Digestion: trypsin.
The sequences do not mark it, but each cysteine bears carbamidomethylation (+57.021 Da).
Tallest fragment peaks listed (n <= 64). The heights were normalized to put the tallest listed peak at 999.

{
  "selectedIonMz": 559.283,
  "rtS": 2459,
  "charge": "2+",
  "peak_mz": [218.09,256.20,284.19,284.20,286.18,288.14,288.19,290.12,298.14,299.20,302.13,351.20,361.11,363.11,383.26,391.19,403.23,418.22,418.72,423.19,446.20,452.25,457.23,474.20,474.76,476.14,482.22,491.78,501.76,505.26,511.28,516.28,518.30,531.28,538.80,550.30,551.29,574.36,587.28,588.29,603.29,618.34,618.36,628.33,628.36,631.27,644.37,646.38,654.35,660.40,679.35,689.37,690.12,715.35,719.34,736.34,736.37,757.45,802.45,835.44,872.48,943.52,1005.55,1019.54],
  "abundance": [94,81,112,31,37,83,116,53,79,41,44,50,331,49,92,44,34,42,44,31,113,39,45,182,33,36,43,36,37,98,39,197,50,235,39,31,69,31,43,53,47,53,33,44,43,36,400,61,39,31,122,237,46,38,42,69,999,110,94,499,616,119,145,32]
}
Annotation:
218.09 → a2
361.11 → b3
403.23 → y3
474.20 → b4
531.28 → y4
587.28 → b5
644.37 → y5
715.35 → b6
757.45 → y6
872.48 → y7
943.52 → y8
Putative IDs:
1) [+43.0058]-MADILQDIR: 0.80
Measured neutral mass: 1116.551 Da